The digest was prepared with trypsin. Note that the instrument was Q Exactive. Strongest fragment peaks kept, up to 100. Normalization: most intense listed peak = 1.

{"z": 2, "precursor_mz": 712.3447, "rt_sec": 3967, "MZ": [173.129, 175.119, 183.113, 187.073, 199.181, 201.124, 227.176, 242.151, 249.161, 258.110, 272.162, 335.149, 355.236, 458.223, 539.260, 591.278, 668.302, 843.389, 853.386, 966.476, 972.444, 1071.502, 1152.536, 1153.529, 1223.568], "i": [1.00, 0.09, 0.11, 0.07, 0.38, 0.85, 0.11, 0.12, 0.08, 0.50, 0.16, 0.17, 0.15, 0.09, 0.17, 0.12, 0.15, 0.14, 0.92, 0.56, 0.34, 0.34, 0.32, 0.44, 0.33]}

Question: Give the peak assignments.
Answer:
- 173.129: a2
- 853.386: y7
- 201.124: b2
- 966.476: y8
- 258.110: int QE
- 1153.529: y10 13C
- 1223.568: y11
- 1152.536: y10
- 539.260: y4
- 272.162: b3
- 668.302: y5
- 242.151: int LAG
- 183.113: b2-H2O
- 175.119: y1
- 458.223: b5
- 187.073: int GE

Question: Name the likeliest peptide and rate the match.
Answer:
  SLAGEIGQEYNSR - very high, 99%

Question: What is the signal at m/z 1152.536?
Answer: You are looking at y10 at m/z 1152.536, which corresponds to the last 10 residues (GEIGQEYNSR), charge 1+.